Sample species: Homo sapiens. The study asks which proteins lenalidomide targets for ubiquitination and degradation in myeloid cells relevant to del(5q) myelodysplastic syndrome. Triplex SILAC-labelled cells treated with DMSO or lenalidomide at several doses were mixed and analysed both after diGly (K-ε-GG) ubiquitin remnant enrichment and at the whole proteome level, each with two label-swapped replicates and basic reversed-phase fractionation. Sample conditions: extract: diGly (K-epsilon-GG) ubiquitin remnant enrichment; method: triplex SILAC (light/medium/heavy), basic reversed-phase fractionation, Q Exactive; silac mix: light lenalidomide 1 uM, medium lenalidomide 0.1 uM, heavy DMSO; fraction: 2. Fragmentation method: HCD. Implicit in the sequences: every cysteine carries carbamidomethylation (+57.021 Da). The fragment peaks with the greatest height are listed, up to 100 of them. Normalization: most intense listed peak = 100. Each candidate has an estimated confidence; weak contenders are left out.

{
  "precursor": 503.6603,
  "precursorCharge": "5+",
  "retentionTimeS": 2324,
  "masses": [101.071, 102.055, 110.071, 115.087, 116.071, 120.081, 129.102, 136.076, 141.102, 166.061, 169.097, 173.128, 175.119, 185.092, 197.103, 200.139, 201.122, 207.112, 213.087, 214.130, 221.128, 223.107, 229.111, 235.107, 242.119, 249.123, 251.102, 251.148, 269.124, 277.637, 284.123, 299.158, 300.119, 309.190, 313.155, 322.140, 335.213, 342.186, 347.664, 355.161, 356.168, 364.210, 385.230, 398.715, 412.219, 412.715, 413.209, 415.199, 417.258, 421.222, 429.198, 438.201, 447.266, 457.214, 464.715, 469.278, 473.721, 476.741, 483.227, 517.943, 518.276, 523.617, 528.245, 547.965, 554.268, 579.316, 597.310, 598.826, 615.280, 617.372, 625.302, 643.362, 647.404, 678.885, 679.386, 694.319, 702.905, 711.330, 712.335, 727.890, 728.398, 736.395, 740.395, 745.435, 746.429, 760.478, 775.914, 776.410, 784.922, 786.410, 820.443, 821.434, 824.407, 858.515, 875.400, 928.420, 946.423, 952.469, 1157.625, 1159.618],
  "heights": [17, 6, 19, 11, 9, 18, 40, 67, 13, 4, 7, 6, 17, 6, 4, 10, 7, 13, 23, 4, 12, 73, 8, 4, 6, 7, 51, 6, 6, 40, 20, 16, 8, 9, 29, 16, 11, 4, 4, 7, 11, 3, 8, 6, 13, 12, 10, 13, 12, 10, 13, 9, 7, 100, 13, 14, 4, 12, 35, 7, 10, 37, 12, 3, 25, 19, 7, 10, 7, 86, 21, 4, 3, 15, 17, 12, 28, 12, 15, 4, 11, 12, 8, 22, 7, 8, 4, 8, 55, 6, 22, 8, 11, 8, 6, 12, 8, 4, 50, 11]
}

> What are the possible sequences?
{"GRQDPASYAPDAKPSDLQ[Deamidated]LSKRL": 0.90}

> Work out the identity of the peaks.
  101.071 imm(Q)
  136.076 imm(Y)
  197.103 b2-NH3+
  200.139 y3-NH3++
  214.130 b2+
  229.111 b4++
  269.124 b5-NH3++
  277.637 b5++
  284.123 int(DPA)
  300.119 int(PSD)
  313.155 b6++
  322.140 int(ASY)
  342.186 b3+
  347.664 b7-H2O++
  355.161 int(APDA)
  412.219 int(PDAK)
  429.198 b8-H2O++
  438.201 b8++
  457.214 b4+
  464.715 b9-H2O++
  473.721 b9++
  523.617 y14+++
  554.268 b5+
  597.310 a6+
  615.280 b12++
  625.302 b6+
  678.885 y12++
  679.386 y12++ M+1
  694.319 b7-H2O+
  712.335 b7+
  727.890 y13-NH3++
  736.395 y13++
  776.410 y14-NH3++
  784.922 y14++
  820.443 y15++
  875.400 b8+
  928.420 b9-H2O+
  946.423 b9+